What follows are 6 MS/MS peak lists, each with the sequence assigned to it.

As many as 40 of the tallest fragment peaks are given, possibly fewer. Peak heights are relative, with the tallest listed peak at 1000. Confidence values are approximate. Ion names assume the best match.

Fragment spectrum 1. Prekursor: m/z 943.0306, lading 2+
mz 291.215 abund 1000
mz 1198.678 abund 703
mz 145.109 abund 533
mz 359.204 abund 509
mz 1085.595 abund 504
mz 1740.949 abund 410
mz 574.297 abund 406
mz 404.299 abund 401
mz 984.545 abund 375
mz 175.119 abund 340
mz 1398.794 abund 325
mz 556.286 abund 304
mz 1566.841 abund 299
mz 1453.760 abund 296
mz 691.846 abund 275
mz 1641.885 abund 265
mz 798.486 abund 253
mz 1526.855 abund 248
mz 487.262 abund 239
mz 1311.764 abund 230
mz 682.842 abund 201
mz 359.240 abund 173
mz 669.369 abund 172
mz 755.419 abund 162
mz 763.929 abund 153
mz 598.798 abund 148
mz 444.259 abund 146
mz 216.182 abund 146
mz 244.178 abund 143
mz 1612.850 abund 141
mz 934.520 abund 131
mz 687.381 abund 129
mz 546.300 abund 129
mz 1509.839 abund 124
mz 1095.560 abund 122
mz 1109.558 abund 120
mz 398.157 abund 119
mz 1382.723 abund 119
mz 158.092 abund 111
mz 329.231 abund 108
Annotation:
| m/z | ion |
|---|---|
| 291.215 | y1 +K[iTRAQ4plex] |
| 404.299 | y2 +I |
| 984.545 | y8 |
| 1085.595 | y9 +T |
| 1198.678 | y10 +L |
| 1311.764 | y11 +I |
| 1398.794 | y12 +S |
| 1526.855 | y13 +Q |
| 763.929 | y13²⁺ |
| 1641.885 | y14 +D |
| 244.178 | b1 +[iTRAQ4plex]-V |
| 359.204 | b2 +D |
| 487.262 | b3 +Q |
| 574.297 | b4 +S |
| 687.381 | b5 +I |
| 1109.558 | b9 |
| 1509.839 | y13-NH3 |
| 755.419 | y13-NH3²⁺ |
| 556.286 | b4-H2O |
| 669.369 | b5-H2O |
| 216.182 | a1 |
| 546.300 | a4 |
| 934.520 | precursor-NH3²⁺ |
| 145.109 | whole tag |
Suggested sequence: [iTRAQ4plex]-VDQSILTGESVSVIK[iTRAQ4plex] + a sodium ion in place of a proton (+21.982 Da) (site open) (0.90)

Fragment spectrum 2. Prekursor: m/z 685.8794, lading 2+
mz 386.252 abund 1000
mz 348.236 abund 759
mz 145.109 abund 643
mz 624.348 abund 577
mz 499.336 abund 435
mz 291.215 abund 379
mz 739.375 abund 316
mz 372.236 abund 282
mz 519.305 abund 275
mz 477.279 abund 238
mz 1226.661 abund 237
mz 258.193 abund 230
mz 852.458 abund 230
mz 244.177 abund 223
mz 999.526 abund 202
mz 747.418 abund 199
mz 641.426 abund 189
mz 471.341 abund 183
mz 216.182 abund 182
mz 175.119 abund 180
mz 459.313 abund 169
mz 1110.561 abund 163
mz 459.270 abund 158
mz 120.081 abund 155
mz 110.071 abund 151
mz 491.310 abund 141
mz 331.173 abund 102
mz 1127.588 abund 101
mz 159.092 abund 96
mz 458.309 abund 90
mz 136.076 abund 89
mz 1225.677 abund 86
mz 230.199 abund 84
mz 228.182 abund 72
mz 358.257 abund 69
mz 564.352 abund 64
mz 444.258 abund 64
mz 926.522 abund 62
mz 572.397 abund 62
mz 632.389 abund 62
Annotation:
| m/z | ion |
|---|---|
| 291.215 | y1 +K[iTRAQ4plex] |
| 348.236 | y2 +G |
| 477.279 | y3 +E |
| 624.348 | y4 +F |
| 739.375 | y5 +D |
| 852.458 | y6 +L |
| 999.526 | y7 +F |
| 1127.588 | y8 +Q |
| 244.177 | b1 +[iTRAQ4plex]-V |
| 372.236 | b2 +Q |
| 519.305 | b3 +F |
| 632.389 | b4 +L |
| 747.418 | b5 +D |
| 459.270 | y3-H2O |
| 1110.561 | y8-NH3 |
| 216.182 | a1 |
| 491.310 | a3 |
| 120.081 | imm F |
| 145.109 | whole tag |
Suggested sequence: [iTRAQ4plex]-VQFLDFEGK[iTRAQ4plex] (0.99)

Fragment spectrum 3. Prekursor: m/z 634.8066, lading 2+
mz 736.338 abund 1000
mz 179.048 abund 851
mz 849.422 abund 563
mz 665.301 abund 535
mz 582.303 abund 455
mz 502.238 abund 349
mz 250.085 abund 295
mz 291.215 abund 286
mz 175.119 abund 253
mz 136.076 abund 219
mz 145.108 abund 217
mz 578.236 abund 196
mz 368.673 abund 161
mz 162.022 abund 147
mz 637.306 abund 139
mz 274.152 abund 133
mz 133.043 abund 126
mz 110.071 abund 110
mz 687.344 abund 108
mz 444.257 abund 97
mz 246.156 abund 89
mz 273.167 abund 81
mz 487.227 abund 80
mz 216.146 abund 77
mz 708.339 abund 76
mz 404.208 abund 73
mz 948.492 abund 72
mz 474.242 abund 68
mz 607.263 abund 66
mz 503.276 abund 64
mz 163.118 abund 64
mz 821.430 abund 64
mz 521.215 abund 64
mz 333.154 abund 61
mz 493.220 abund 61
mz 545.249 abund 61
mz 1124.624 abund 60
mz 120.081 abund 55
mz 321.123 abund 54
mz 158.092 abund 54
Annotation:
| m/z | ion |
|---|---|
| 179.048 | y1 +C[Carbamidomethyl] |
| 250.085 | y2 +A |
| 321.123 | y3 +A |
| 502.238 | b4 |
| 665.301 | b5 +Y |
| 736.338 | b6 +A |
| 849.422 | b7 +L |
| 948.492 | b8 +V |
| 474.242 | a4 |
| 637.306 | a5 |
| 708.339 | a6 |
| 821.430 | a7 |
| 133.043 | imm C(cam) |
| 136.076 | imm Y |
| 145.108 | whole tag |
Suggested sequence: [iTRAQ4plex]-DGGQYALVAAC[Carbamidomethyl] (0.99)

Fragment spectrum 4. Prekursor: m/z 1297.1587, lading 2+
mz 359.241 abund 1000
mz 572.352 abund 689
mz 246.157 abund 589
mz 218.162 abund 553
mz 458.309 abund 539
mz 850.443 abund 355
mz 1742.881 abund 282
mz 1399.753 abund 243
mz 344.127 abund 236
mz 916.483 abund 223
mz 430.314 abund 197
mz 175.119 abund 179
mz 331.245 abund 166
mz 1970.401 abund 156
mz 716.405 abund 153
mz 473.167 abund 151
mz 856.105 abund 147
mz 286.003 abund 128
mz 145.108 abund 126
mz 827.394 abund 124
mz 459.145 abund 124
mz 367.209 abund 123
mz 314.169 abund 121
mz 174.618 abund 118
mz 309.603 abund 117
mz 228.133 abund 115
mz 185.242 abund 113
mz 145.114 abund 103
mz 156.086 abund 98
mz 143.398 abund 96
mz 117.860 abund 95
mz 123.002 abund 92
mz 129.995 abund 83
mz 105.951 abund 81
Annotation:
| m/z | ion |
|---|---|
| 175.119 | y1 +R |
| 716.405 | y6 |
| 916.483 | y8 +AE |
| 1399.753 | y12 |
| 1742.881 | y15 +PMD |
| 246.157 | b1 +[iTRAQ4plex]-T |
| 359.241 | b2 +L |
| 458.309 | b3 +V |
| 572.352 | b4 +N |
| 850.443 | b6 +YD |
| 218.162 | a1 |
| 331.245 | a2 |
| 430.314 | a3 |
| 228.133 | IN internal |
| 314.169 | IAE internal |
| 344.127 | DPM internal |
| 473.167 | PMDE internal |
| 145.108 | whole tag |
Suggested sequence: [iTRAQ4plex]-TLVNYDPMDEIQIAEINSQVR picked at isotope +1 (0.90)

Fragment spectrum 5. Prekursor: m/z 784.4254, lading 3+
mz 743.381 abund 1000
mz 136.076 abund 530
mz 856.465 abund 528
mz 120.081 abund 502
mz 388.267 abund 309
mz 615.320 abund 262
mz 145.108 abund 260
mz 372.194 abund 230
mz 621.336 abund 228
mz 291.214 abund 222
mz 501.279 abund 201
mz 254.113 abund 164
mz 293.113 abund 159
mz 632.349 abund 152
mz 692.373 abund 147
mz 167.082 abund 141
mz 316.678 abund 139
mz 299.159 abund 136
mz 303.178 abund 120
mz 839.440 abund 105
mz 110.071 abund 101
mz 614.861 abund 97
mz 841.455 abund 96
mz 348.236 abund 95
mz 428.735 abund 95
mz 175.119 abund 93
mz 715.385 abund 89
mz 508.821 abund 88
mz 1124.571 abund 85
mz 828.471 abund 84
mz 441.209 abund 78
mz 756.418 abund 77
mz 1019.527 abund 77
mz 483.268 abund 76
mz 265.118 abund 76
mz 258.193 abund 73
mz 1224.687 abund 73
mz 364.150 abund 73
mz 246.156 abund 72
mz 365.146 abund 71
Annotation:
| m/z | ion |
|---|---|
| 291.214 | y1 +K[iTRAQ4plex] |
| 388.267 | y2 +P |
| 508.821 | y6²⁺ |
| 614.861 | y8²⁺ +PD |
| 756.418 | y11²⁺ +PGE |
| 258.193 | b1 +[iTRAQ4plex]-I |
| 621.336 | b4 +TFD |
| 692.373 | b5 +A |
| 839.440 | b6 +F |
| 856.465 | y13-H2O²⁺ |
| 364.150 | TFD internal |
| 841.455 | PDK[iTRAQ4plex]ELN internal |
| 120.081 | imm F |
| 145.108 | whole tag |
Suggested sequence: [iTRAQ4plex]-ITFDAFPGEPDK[iTRAQ4plex]ELNPK[iTRAQ4plex] picked at isotope +1 (0.99)

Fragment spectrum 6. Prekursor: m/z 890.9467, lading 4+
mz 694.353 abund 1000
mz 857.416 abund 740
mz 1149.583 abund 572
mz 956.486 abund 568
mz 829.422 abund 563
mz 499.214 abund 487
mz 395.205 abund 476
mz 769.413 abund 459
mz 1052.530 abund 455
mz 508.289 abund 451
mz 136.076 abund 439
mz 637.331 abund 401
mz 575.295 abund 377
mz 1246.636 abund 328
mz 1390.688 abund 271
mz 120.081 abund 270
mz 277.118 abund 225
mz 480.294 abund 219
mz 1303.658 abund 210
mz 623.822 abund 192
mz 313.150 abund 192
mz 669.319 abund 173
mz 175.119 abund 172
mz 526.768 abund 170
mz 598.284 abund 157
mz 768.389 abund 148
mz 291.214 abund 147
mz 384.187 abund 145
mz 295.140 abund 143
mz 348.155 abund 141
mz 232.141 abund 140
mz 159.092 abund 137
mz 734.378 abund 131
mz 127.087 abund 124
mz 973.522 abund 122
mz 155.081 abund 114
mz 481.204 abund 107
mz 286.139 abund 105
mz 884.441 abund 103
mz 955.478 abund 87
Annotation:
| m/z | ion |
|---|---|
| 175.119 | y1 +R |
| 769.413 | y6 |
| 884.441 | y7 +D |
| 955.478 | y8 +A |
| 1052.530 | y9 +P |
| 526.768 | y9²⁺ |
| 1149.583 | y10 +P |
| 575.295 | y10²⁺ |
| 1246.636 | y11 +P |
| 623.822 | y11²⁺ |
| 1303.658 | y12 +G |
| 1390.688 | y13 +S |
| 232.141 | b1 +[iTRAQ4plex]-S |
| 395.205 | b2 +Y |
| 508.289 | b3 +I |
| 637.331 | b4 +E |
| 694.353 | b5 +G |
| 857.416 | b6 +Y |
| 956.486 | b7 +V |
| 480.294 | a3 |
| 829.422 | a6 |
| 127.087 | GP-CO internal |
| 155.081 | GP internal |
| 277.118 | FE internal |
| 286.139 | ADV internal |
| 295.140 | PSQ-H2O internal |
| 313.150 | PSQ internal |
| 348.155 | FEA internal |
| 384.187 | PSQA internal |
| 499.214 | PSQAD internal |
| 598.284 | PSQADV internal |
| 120.081 | imm F |
| 136.076 | imm Y |
Suggested sequence: [iTRAQ4plex]-SYIEGYVPSQADVAVFEAVSGPPPADLC[Carbamidomethyl]HALR picked at isotope +1 (0.98)

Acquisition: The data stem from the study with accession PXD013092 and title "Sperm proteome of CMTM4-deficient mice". Taxonomy: Mus musculus. Recorded for this sample: material: sperm; itraq mix: Cmtm4 knockout and wild type. Enzyme: trypsin. Instrument used: Q Exactive.